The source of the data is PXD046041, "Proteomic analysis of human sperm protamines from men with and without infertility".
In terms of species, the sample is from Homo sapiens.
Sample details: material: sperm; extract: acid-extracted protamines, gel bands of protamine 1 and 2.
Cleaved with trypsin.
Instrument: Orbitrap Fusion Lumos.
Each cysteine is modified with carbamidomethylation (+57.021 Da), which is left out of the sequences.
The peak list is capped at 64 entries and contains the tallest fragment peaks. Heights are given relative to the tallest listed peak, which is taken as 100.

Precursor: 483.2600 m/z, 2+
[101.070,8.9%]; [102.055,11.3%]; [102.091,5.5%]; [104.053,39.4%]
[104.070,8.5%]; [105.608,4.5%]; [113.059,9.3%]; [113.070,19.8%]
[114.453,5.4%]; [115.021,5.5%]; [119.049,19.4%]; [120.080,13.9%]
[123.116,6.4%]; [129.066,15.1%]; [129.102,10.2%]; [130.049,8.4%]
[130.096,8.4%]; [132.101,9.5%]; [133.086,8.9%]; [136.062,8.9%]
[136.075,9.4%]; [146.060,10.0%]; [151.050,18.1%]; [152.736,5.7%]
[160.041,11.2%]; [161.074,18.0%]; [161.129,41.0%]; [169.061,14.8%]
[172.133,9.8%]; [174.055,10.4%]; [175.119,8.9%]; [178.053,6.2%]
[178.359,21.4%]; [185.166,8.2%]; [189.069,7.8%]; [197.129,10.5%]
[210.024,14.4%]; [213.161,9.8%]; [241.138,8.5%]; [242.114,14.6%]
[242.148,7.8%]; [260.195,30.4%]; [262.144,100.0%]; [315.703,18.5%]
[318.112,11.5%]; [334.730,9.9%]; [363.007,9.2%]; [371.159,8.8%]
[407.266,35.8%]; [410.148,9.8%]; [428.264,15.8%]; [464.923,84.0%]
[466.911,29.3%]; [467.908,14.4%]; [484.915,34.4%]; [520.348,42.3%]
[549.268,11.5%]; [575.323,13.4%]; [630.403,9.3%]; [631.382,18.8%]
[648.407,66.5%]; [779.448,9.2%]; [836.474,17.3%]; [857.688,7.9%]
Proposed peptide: EGMLM[+15.9949]KIK (confidence 90%)
Formula: C41H76N10O12S2; Bonds covered: 4 of 7; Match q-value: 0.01; From protein: Fibronectin type III and SPRY domain-containing protein 1 (FSD1, Q9BTV5); Protein's organism: Homo sapiens
Marked peaks: y2 (260.195), y5 (648.407), y6 (779.448), y7 (836.474), b3 (318.112), y1-H2O (129.102), y5-NH3 (631.382), b2-H2O (169.061), a1 (102.055), imm(M) (104.053)